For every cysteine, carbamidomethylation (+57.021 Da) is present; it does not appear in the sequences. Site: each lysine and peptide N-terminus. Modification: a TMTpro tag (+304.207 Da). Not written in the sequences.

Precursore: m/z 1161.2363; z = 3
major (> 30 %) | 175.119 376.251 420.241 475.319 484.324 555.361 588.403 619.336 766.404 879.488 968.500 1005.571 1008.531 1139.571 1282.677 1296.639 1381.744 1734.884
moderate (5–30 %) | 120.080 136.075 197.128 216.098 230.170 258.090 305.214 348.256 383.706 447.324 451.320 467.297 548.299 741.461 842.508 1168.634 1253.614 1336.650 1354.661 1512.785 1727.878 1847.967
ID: N[+0.9840]QAFIEMNTEEAANTMVNYYTSVAPVLR (confidence 98%)
Formula: C146[13C]7H238N36[15N]2O50S2; Calculated mass: 3480.6866 Da; Matched intensity: 69%; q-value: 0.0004; Taxon: Mus musculus; Neutral mass: 3480.687 Da
What each peak is: 175.119 -> y(1)+; 484.324 -> y(4)+; 555.361 -> y(5)+; 741.461 -> y(7)+; 842.508 -> y(8)+; 1005.571 -> y(9)+; 1168.634 -> y(10)+; 1282.677 -> y(11)+; 1381.744 -> y(12)+; 1512.785 -> y(13)+; 1727.878 -> y(15)+; 420.241 -> b(1)+; 548.299 -> b(2)+; 619.336 -> b(3)+; 766.404 -> b(4)+; 879.488 -> b(5)+; 1008.531 -> b(6)+; 1139.571 -> b(7)+; 1253.614 -> b(8)+; 1354.661 -> b(9)+; 467.297 -> y(4)-NH3+; 1336.650 -> b(9)-H2O+; 197.128 -> int PV; 216.098 -> int NT; 120.080 -> Imm-F; 136.075 -> Imm-Y; 305.214 -> whole tag

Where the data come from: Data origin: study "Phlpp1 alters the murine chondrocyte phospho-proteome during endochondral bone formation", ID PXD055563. Species: Mus musculus. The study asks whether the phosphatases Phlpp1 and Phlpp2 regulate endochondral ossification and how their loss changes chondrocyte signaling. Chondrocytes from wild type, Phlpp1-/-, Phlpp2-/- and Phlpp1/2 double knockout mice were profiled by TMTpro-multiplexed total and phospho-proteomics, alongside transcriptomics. Recorded for this sample: material: chondrocytes; extract: total protein (unenriched); fraction: 04. Peptides were generated by digestion with trypsin. Run on Orbitrap Fusion Lumos.